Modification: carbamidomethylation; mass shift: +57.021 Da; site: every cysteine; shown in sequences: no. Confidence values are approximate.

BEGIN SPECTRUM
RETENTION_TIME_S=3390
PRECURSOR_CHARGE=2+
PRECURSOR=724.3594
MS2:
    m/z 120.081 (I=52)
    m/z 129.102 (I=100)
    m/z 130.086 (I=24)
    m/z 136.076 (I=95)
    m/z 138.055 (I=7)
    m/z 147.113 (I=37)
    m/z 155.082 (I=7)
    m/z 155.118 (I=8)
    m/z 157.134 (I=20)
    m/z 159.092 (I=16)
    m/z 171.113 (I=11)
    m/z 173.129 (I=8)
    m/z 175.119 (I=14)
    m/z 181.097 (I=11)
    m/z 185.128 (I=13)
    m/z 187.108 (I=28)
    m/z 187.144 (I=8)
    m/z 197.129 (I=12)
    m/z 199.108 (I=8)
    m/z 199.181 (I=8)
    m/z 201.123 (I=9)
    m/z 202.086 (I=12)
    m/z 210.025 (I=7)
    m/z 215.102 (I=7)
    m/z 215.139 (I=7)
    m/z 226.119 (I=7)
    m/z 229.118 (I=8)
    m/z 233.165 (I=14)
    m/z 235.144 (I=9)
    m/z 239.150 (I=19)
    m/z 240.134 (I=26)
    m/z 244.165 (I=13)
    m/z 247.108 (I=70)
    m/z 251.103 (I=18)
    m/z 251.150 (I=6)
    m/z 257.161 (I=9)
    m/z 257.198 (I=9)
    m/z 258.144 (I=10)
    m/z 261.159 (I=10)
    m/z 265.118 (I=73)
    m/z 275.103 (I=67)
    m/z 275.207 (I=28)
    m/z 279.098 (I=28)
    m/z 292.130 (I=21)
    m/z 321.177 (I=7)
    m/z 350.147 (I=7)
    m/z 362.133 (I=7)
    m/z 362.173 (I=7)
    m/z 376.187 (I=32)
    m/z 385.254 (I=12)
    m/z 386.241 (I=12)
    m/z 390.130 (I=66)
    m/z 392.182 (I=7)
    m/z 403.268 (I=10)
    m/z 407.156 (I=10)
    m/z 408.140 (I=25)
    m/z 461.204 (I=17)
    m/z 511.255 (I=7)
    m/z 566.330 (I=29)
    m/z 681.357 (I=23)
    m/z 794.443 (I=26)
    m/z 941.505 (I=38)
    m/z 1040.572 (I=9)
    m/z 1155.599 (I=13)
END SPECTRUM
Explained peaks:
y1 +K 147.113
y2 +K 275.207
y3 +Q 403.268
y4 +Y 566.330
y5 +D 681.357
y6 +L 794.443
y7 +F 941.505
y8 +V 1040.572
y9 +D 1155.599
b3 +EYD 408.140
y1-H2O 129.102
y1-NH3 130.086
y2-H2O 257.198
y3-H2O 385.254
y3-NH3 386.241
b2-H2O 275.103
b3-H2O 390.130
a2 265.118
DV-CO internal 187.108
LD-CO internal 201.123
DV internal 215.102
LD internal 229.118
FL-CO internal 233.165
YD-CO internal 251.103
QK internal 257.161
FL internal 261.159
YD internal 279.098
YQ internal 292.130
DVF internal 362.173
FLD internal 376.187
LDY internal 392.182
DYQ internal 407.156
immonium F 120.081
immonium Y 136.076
Putative peptide: EYDVFLDYQKK, probability 0.99
PTMs: none | Chemical formula: C68H98N14O21 | Monoisotopic mass: 1446.7031 Da | Precursor mass error: +0.8 ppm | Intensity explained: 72% | Bonds covered: 9 of 10 | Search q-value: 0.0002 | Neutral mass: 1446.704 Da | Residues the ladder does not order: E1-Y2

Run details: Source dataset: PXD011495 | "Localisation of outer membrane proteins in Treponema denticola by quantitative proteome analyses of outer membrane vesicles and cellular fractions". This sample is of Treponema denticola ATCC 35405 origin. The sample: strain: ATCC 35405. Proteins were proteolysed with trypsin. Instrument used: Q Exactive.